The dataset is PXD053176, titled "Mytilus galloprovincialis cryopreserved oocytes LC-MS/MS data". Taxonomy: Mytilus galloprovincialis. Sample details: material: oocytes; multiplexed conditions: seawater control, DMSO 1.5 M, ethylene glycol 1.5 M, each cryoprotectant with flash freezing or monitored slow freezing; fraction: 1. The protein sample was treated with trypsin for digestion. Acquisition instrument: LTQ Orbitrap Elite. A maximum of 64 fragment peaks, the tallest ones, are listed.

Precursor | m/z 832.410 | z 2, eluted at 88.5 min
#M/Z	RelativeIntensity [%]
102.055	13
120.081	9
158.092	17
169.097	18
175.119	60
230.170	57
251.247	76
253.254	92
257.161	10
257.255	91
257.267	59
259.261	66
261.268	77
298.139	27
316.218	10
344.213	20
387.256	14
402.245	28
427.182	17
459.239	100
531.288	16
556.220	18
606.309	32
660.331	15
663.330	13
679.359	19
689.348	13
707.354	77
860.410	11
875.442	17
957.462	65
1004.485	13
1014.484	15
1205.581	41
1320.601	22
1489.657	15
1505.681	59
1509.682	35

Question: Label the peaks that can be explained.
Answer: 175.119 [y1+] | 402.245 [y3+] | 531.288 [y4+] | 660.331 [y5+] | 860.410 [y7+] | 957.462 [y8+] | 1205.581 [y10+] | 1320.601 [y11+] | 344.213 [b1+] | 459.239 [b2+] | 606.309 [b3+] | 707.354 [b4+] | 875.442 [b6+] | 1004.485 [b7+] | 158.092 [y1-NH3+] | 257.161 [y2-NH3+] | 689.348 [b4-H2O+] | 316.218 [a1+] | 679.359 [a4+] | 169.097 [int(PA)] | 298.139 [int(PAE)] | 427.182 [int(PAEE)] | 556.220 [int(PAEEE)] | 102.055 [E immonium] | 120.081 [F immonium] | 230.170 [intact tag]

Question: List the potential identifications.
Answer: [TMT6plex]-NDFTPAEEEQVR
Match confidence: very high, 99%
Runners-up: none

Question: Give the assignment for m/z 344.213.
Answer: The peak at m/z 344.213 belongs to b1+, i.e. the first residue (N), charge 1+.

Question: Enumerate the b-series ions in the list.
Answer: b1, b2, b3, b4, b6 and b7.

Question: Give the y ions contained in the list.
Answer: y1, y3, y4, y5, y7, y8, y10 and y11.

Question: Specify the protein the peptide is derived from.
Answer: S-phase kinase-associated protein 1 (MGAL_10B091000, A0A8B6F7R2), residues 142 to 153.